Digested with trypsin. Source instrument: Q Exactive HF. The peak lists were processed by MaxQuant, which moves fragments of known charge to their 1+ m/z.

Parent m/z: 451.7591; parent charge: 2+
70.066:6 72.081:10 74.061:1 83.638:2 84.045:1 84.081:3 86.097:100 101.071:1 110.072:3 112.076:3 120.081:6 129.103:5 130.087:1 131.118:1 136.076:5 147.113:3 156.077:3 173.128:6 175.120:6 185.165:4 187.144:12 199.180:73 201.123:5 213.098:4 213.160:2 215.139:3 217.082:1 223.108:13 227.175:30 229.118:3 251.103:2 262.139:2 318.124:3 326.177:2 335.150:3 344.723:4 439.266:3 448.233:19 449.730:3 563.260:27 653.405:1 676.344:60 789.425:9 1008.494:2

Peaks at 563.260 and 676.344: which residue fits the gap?
The peaks are 113.084 apart, matching leucine or isoleucine (L/I) with residue mass 113.084.

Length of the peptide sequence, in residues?
7 residues.

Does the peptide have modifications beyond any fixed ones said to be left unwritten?
Yes, this peptide has carbamidomethylation on C6.

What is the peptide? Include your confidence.
LLLDIC[+57.0215]R - 99%

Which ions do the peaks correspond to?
[(86.097, "immonium L/I"), (199.180, "a2"), (676.344, "y5"), (227.175, "b2"), (563.260, "y4"), (448.233, "y3"), (789.425, "y6"), (175.120, "y1"), (201.123, "internal LD-CO"), (318.124, "y2-NH3"), (335.150, "y2"), (229.118, "internal LD")]

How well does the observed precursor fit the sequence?
Referenced to the computed m/z of 451.7600, the error is -2.1 ppm.